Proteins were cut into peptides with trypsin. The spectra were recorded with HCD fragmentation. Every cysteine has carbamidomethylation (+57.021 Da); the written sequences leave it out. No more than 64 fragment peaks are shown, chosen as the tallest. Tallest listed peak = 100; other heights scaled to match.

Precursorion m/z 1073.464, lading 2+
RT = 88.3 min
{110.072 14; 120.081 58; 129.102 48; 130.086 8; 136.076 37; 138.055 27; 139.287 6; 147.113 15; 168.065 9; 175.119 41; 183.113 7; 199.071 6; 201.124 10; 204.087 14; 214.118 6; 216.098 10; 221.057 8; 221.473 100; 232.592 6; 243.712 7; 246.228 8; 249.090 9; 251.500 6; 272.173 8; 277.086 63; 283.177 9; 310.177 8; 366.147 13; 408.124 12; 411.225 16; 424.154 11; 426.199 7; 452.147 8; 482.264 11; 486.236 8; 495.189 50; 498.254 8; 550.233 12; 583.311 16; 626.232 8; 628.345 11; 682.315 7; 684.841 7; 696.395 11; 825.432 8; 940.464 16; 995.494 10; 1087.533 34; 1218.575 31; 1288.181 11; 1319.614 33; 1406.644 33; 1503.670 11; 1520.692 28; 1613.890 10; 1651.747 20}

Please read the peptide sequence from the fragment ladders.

The neutral mass calculated from the precursor m/z 1073.464 and charge 2+ is 2144.913 Da.

From a start of water plus a proton (19.018), the y ions read from the C-terminal end:
y1 147.113: +128.095 = K
y2 310.177: +163.064 = Y
y3 411.225: +101.048 = T
y4 482.264: +71.039 = A
y5 583.311: +101.047 = T
y6 696.395: +113.084 = L/I
y7 825.432: +129.037 = E
y8 940.464: +115.032 = D
y9 1087.533: +147.069 = F
y10 1218.575: +131.042 = M
y11 1319.614: +101.039 = T
y12 1406.644: +87.030 = S
y13 1520.692: +114.048 = N
y14 1651.747: +131.055 = M
The gap from the last y ion to the whole peptide (MH+) is 494.17, which corresponds to a gap of unknown composition

b series, read from the N-terminus, beginning at a proton (1.007):
b? 366.147: +365.140 = a gap of unknown composition
b? 495.189: +129.042 = E
b? 626.232: +131.043 = M

From these steps alone: [365.140 Da]EMNSTMFDELTATYK. L = Leu or Ile.

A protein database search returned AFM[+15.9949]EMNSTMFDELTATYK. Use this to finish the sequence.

AFM[+15.9949] weighs 365.141, for the gap of 365.140.
Its calculated mass is 2144.910 Da, and the precursor gives 2144.913.

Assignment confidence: 99%
Fragment ions: immonium F at 120.081, y1-18 at 129.102, y1-17 at 130.086, immonium Y at 136.076, y1 at 147.113, internal M[+15.9949]E-28 at 249.090, internal M[+15.9949]E at 277.086, y2 at 310.177, b3 at 366.147, internal M[+15.9949]EM at 408.124, y3 at 411.225, internal FM[+15.9949]E at 424.154, y4 at 482.264, b4 at 495.189, y5 at 583.311, b5 at 626.232, y6 at 696.395, y7 at 825.432, y8 at 940.464, y9 at 1087.533, y10 at 1218.575, y11 at 1319.614, y12 at 1406.644, y13-17 at 1503.670, y13 at 1520.692, y14 at 1651.747